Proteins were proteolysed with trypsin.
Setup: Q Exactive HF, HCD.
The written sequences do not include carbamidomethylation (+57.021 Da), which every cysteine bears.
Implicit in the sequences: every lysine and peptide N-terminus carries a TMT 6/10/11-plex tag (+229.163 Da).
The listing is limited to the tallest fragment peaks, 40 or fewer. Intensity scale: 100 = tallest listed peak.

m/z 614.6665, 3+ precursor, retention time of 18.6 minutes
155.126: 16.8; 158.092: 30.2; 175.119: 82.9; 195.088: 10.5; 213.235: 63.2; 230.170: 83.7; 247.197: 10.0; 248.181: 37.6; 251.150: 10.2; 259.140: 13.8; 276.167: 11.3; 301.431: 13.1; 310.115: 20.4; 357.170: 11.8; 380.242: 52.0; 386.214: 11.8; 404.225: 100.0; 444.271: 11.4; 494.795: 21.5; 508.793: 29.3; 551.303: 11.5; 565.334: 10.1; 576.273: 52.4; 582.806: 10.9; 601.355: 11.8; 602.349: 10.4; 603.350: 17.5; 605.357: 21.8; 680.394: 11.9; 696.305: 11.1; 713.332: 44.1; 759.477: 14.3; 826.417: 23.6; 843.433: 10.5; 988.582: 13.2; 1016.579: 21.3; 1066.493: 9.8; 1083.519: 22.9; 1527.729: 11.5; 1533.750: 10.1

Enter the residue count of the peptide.
12 amino acid residues.

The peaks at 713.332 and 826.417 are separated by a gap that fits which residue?
That is a gap of 113.085, so it matches leucine or isoleucine (L/I) (residue mass 113.084).

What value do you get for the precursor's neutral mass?
The calculation (m/z − 1.00728) × 3 returns 1840.978 Da.

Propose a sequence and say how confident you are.
1. KGDQELHGDQTR, 0.99

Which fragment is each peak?
  158.092 y1-NH3
  175.119 y1
  195.088 internal-HG
  230.170 tag ion
  251.150 internal-LH
  259.140 y2-NH3
  276.167 y2
  310.115 internal-HGD
  357.170 y6 2+
  380.242 b3 2+
  386.214 y3-H2O
  404.225 y3
  444.271 b4 2+
  508.793 b5 2+
  565.334 b6 2+
  576.273 y5
  696.305 y6-NH3
  713.332 y6
  759.477 b3
  826.417 y7
  988.582 a5
  1016.579 b5
  1066.493 y9-NH3
  1083.519 y9

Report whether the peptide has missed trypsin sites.
Uncut after K1; total 1.

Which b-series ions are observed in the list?
b3, b4, b5 and b6.

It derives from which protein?
Cell adhesion molecule 3 (Cadm3, Q99N28), residues 165 to 176.